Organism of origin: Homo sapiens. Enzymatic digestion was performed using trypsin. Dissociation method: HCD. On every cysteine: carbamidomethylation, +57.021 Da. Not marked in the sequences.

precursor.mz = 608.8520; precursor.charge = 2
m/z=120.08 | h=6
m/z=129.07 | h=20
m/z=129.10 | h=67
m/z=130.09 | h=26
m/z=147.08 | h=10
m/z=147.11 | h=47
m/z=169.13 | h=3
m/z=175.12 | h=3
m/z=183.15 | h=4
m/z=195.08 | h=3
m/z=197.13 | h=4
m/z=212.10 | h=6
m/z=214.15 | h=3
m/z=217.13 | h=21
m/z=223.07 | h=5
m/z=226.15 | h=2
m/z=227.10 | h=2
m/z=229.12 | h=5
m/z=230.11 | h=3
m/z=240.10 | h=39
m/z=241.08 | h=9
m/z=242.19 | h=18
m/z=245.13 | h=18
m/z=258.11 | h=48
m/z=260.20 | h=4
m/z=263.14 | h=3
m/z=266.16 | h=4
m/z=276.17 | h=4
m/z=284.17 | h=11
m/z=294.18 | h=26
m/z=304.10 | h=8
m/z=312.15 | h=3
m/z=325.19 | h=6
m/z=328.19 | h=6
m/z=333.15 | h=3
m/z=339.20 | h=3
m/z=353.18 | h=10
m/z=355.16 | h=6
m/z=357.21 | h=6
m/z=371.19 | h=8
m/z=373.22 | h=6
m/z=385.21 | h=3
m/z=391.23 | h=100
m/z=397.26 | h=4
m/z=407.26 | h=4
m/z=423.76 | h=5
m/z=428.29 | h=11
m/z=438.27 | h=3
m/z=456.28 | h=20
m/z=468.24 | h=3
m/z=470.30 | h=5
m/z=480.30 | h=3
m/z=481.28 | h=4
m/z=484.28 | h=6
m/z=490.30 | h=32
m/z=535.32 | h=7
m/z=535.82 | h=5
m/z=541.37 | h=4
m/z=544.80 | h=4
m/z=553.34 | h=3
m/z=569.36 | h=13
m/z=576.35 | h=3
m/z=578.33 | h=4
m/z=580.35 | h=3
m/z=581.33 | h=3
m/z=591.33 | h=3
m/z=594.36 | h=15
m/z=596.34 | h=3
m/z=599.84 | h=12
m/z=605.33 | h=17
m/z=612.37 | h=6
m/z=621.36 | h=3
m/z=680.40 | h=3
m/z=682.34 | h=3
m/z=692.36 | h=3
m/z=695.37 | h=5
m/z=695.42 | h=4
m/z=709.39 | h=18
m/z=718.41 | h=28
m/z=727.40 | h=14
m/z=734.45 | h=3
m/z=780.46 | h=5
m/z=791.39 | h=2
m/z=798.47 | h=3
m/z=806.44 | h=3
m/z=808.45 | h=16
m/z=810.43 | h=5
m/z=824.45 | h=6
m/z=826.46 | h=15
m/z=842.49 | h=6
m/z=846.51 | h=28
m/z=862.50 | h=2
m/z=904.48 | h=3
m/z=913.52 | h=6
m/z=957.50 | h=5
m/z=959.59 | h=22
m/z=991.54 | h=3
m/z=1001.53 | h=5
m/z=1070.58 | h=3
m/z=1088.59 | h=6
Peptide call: EQLKIDVPFK (almost certain, 99%)
PTMs: none | Molecular formula: C57H93N13O16 | Theoretical neutral mass: 1215.6863 Da | Mass error: +2.6 ppm | Bond coverage: 8 of 9 | Residues the ladder does not order: E1-Q2
Fragment assignments:
120.08,imm(F)
129.10,y1-H2O
130.09,y1-NH3
147.11,y1
169.13,internal VP-CO
197.13,internal VP
217.13,internal PF-CO
229.12,internal ID
230.11,a2
240.10,b2-H2O
241.08,b2-NH3
242.19,internal LK
245.13,internal PF
258.11,b2
276.17,y2-H2O
294.18,y2
312.15,internal DVP
328.19,internal IDV
353.18,b3-H2O
357.21,internal KID
371.19,b3
373.22,y3-H2O
391.23,y3
423.76,y7++
456.28,internal KIDV
470.30,internal LKID
480.30,y8++
481.28,b4-H2O
490.30,y4
535.32,y9-H2O++
535.82,y9-NH3++
594.36,b5-H2O
599.84,prec-H2O++
605.33,y5
612.37,b5
709.39,b6-H2O
718.41,y6
727.40,b6
798.47,a7
808.45,b7-H2O
826.46,b7
846.51,y7
959.59,y8
1070.58,b9